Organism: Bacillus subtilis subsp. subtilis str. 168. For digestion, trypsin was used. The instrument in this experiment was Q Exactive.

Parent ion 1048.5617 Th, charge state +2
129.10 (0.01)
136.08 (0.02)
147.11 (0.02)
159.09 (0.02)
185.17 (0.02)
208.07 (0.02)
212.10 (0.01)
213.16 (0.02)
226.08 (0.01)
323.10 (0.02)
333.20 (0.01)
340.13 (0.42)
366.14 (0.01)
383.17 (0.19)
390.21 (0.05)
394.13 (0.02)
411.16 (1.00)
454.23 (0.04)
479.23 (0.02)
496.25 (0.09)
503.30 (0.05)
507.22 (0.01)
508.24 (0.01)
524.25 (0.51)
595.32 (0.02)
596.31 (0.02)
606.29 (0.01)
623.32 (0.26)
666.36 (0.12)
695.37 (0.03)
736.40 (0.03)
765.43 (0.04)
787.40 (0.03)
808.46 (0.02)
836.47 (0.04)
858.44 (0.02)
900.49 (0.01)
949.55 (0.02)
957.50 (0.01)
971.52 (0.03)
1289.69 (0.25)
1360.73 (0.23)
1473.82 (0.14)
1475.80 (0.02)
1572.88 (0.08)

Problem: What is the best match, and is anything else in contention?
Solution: {"[Gln->pyro-Glu]-QNNALVIAPNELAVYLGWK": 0.99}

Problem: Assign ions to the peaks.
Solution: 411.16 -> b4 | 524.25 -> b5 | 340.13 -> b3 | 623.32 -> b6 | 1289.69 -> y11 | 1360.73 -> y12 | 383.17 -> a4 | 1473.82 -> y13 | 666.36 -> y5 | 496.25 -> a5 | 1572.88 -> y14 | 390.21 -> y3 | 503.30 -> y4 | 765.43 -> y6 | 836.47 -> y7 | 454.23 -> int(PNEL) | 736.40 -> b7 | 136.08 -> imm(Y) | 213.16 -> int(LV) | 595.32 -> a6 | 949.55 -> y8 | 147.11 -> y1 | 159.09 -> imm(W) | 323.10 -> b3-NH3 | 394.13 -> b4-NH3 | 208.07 -> b2-H2O | 185.17 -> int(LV-CO) | 212.10 -> int(PN) | 507.22 -> b5-NH3 | 333.20 -> y2 | 606.29 -> b6-NH3 | 129.10 -> y1-H2O | 226.08 -> b2

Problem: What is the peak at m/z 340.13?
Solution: You are looking at b3 at m/z 340.13, which corresponds to the first 3 residues (QNN), charge 1+.

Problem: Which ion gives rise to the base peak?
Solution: m/z: 411.16 | Ion: b4 | Description: the first 4 residues (QNNA), charge 1+

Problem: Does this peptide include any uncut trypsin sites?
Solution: Missed cleavages: none.

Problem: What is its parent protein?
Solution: UPF0173 metal-dependent hydrolase YtkL (ytkL, Q795U4), residues 63 to 81.